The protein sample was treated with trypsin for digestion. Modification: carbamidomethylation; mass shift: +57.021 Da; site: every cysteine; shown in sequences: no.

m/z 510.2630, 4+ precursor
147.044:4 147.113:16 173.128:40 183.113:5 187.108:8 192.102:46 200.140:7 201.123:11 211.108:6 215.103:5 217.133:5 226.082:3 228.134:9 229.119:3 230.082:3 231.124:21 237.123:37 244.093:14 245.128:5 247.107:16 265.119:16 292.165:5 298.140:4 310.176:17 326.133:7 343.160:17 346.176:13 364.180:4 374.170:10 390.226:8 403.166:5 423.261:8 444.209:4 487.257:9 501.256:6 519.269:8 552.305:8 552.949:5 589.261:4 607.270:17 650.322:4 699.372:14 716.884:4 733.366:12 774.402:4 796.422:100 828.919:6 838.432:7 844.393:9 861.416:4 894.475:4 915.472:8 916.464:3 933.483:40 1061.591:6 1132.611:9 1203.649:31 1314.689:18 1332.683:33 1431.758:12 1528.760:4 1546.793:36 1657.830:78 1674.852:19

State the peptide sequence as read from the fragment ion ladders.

A precursor at m/z 510.2630 with charge 4+ means a neutral mass of 2037.023 Da.

The y ladder begins at 19.018 (water plus a proton) and is read from the C-terminus:
y1 147.113: +128.095 = K
y2 310.176: +163.063 = Y
y3 423.261: +113.085 = L/I
y4 552.305: +129.044 = E
y5 699.372: +147.067 = F
y6 796.422: +97.050 = P
y7 933.483: +137.061 = H
y8 1061.591: +128.108 = K
y9 1132.611: +71.020 = A
y10 1203.649: +71.038 = A
y11 1332.683: +129.034 = E
y12 1431.758: +99.075 = V
y13 1546.793: +115.035 = D
y14 1674.852: +128.059 = Q
The last y ion falls 363.18 short of MH+, which corresponds to an unread stretch

From the N-terminus, the b series, with one proton (1.007) as its origin:
b2 265.119: +264.112 = a gap that may be T + Y (this step gives no order)
b3 364.180: +99.061 = V
b5 607.270: +243.090 = a gap that may be D + Q, or E + N, or G + W (this step gives no order)

Combined: {264.112}VQDVEAAKHPFELYK. These steps give only the mass of each gap. L is written for L/I.

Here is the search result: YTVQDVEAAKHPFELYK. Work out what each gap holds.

YT weighs 264.111, for the gap of 264.112.
The whole peptide comes to 2037.021 Da, against 2037.023 measured.

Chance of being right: 0.99
Peak identities: 147.113 y1, 173.128 internal TV-CO, 183.113 internal TV-H2O, 187.108 internal DV-CO, 200.140 internal AK, 201.123 internal TV, 211.108 internal VE-H2O, 215.103 internal DV, 217.133 internal PF-CO, 228.134 internal VQ, 229.119 internal VE, 237.123 a2, 244.093 internal QD, 245.128 internal PF, 247.107 b2-H2O, 265.119 b2, 292.165 y2-H2O, 310.176 y2, 343.160 internal VQD, 346.176 b3-H2O, 364.180 b3, 374.170 internal PFE, 423.261 y3, 444.209 internal TVQD, 487.257 internal PFEL, 552.305 y4, 589.261 b5-H2O, 607.270 b5, 650.322 internal PFELY, 699.372 y5, 796.422 y6, 828.919 y14-H2O++, 915.472 y7-H2O, 916.464 y7-NH3, 933.483 y7, 1061.591 y8, 1132.611 y9, 1203.649 y10, 1314.689 y11-H2O, 1332.683 y11, 1431.758 y12, 1528.760 y13-H2O, 1546.793 y13, 1657.830 y14-NH3, 1674.852 y14